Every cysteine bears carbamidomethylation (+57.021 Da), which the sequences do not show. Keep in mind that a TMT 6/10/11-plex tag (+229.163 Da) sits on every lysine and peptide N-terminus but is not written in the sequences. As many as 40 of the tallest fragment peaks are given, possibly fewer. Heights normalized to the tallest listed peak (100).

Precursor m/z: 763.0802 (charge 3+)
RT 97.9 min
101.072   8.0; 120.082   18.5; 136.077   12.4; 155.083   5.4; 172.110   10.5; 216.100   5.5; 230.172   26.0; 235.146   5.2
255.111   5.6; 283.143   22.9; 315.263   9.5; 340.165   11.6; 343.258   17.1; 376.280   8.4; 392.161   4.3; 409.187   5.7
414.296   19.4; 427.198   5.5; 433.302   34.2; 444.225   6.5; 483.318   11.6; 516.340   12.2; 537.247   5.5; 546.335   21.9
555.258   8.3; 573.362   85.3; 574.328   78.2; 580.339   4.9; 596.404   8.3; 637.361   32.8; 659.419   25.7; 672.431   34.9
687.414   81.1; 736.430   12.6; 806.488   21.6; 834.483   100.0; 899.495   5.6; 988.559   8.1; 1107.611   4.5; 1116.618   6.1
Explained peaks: 376.28: y1, 433.30: y2, 580.34: y3, 637.36: y4, 736.43: y5, 899.50: y6, 343.26: b1, 414.30: b2, 574.33: b3, 687.41: b4, 834.48: b5, 988.56: b7, 1116.62: b8, 516.34: y3-CH4SO, 573.36: y4-CH4SO, 672.43: y5-CH4SO, 1107.61: y9-CH4SO, 315.26: a1, 546.34: a3, 659.42: a4, 806.49: a5, 155.08: internal PG, 216.10: internal SQ, 283.14: internal PGQ, 340.17: internal PGQG, 427.20: internal PGQGS, 555.26: internal PGQGSQ, 101.07: Q immonium, 120.08: F immonium, 136.08: Y immonium, 230.17: intact tag
Suggested sequence: IACIFPGQGSQYVGM[+15.9949]GK - 0.99
Modified residues: oxidation on M15
Calculated monoisotopic mass: 2286.1906 Da
Precursor error: +12.3 ppm
Intensity explained: 92%
Backbone bonds with an ion: 13 of 16
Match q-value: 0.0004
Organism: Desulfitobacterium hafniense
Measured neutral mass: 2286.219 Da
Order taken from the database: P6-G7, G9-Q11

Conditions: Organism: Desulfitobacterium hafniense DCB-2. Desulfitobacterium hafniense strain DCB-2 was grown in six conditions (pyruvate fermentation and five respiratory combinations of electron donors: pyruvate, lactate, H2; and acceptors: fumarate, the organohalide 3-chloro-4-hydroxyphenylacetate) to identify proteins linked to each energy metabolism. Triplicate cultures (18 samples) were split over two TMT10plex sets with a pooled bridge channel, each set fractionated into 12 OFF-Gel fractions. The digesting enzyme was trypsin. The instrument was Orbitrap Fusion Lumos, and the fragmentation method was HCD.